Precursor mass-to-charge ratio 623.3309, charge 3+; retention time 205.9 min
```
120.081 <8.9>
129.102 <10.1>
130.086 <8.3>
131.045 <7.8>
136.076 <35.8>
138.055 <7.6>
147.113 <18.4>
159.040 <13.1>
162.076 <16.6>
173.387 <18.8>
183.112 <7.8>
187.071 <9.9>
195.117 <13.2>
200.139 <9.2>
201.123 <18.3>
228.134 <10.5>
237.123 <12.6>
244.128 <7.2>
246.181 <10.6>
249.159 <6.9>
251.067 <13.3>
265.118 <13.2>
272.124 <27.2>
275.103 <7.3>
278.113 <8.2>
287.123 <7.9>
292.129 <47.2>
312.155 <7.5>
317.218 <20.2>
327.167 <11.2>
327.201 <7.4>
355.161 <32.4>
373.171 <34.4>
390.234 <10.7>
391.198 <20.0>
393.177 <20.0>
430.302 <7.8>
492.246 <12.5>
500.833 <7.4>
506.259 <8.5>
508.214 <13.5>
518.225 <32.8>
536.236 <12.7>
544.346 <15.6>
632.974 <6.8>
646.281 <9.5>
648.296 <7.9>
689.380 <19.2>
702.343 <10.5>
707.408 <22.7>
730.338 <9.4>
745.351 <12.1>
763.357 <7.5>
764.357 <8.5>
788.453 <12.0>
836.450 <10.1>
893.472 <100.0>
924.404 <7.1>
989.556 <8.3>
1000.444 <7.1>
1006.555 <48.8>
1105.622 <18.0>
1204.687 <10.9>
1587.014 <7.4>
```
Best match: (+43.01)-DLTYQVVLGEYNLAVK 0.85; none of these 0.15
Modified residues: carbamylation on the N-terminus
Chemical formula: C85H134N20O27
Calculated mass: 1866.9727 Da
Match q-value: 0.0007
Observed mass: 1866.971 Da
Residues whose order the peaks leave open: none
Interpreted peaks:
129.102 y1-H2O
130.086 y1-NH3
131.045 a1
136.076 imm Y
147.113 y1
159.040 b1
187.071 int(GE)
200.139 int(QV-CO)
228.134 int(QV)
237.123 int(TY-CO)
244.128 a2
246.181 y2
265.118 int(TY)
272.124 b2
278.113 int(YN)
292.129 int(YQ)
317.218 y3
327.201 int(QVV)
355.161 b3-H2O
373.171 b3
391.198 int(YQV)
393.177 int(TYQ)
430.302 y4
492.246 int(TYQV)
506.259 int(LTYQ)
518.225 b4-H2O
536.236 b4
544.346 y5
646.281 b5-H2O
707.408 y6
745.351 b6-H2O
763.357 b6
836.450 y7
893.472 y8
1006.555 y9
1105.622 y10
1204.687 y11

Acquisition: Sample details: organism: human gut microbiota; material: fecal microbes (stool). Cleaved with trypsin. MS/MS on Orbitrap Fusion, fragmentation by HCD.